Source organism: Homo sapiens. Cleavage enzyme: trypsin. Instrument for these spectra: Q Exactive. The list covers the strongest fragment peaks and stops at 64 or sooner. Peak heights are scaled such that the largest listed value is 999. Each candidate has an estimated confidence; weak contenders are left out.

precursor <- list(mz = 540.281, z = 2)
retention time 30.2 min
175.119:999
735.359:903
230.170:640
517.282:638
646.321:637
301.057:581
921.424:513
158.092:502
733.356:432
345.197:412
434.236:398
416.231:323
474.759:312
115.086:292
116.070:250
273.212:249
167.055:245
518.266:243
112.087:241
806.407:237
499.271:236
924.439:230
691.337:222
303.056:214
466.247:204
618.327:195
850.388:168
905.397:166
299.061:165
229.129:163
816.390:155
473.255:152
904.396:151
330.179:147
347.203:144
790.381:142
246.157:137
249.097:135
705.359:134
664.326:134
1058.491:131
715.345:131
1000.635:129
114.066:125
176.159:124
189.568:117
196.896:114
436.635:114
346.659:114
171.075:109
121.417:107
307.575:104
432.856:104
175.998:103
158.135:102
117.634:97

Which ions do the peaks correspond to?
y1 +R = 175.119, y2 +A = 246.157, y3 +T = 347.203, y4 +S = 434.236, y6 +TE = 664.326, y7 +A = 735.359, b1 +[+229.1629]-D = 345.197, b2 +A = 416.231, b3 +T = 517.282, b4 +E = 646.321, b5 +S = 733.356, y1-NH3 = 158.092, y2-NH3 = 229.129, y3-NH3 = 330.179, b3-H2O = 499.271, b5-H2O = 715.345, b6-H2O = 816.390, a4 = 618.327, a5 = 705.359, immonium R-NH3 = 112.087, cleaved tag = 230.170

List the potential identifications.
1. [+229.1629]-DATESTAR (prob. 0.99)

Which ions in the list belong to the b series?
b1, b2, b3, b4 and b5.

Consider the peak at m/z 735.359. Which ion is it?
m/z 735.359, ion y7, the last 7 residues (ATESTAR), charge 1+.

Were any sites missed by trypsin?
None.